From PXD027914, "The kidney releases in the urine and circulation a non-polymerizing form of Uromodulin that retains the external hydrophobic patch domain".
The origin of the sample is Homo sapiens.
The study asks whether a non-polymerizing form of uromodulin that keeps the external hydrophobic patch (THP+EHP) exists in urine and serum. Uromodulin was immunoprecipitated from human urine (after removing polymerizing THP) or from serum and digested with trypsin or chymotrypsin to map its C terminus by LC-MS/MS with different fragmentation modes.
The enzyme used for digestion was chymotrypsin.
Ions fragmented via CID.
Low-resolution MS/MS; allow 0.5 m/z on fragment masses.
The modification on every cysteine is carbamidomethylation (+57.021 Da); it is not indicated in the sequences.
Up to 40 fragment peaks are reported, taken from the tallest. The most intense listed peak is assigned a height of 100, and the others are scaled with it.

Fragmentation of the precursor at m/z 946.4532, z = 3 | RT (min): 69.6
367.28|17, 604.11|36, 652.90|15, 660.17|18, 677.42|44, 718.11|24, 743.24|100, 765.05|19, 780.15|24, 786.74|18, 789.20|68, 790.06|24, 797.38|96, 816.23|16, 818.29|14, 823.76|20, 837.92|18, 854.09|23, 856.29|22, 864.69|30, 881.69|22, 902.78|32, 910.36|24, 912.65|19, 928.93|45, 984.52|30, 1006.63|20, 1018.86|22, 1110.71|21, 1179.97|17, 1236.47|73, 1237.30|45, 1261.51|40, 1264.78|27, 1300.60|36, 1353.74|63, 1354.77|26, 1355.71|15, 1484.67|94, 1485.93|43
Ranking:
1. TQPPSVSGAPGQRVTISCTGSSSN(deam)IGAGY [moderate, 70%]
Measured neutral mass: 2836.338 Da
Interpreted peaks:
y4	367.28
y9	856.29
y13	1261.51
b16++	789.20
b18++	912.65
b24++	1179.97
b25++	1236.47
b26++	1264.78
b27++	1300.60
b16-H2O++	780.15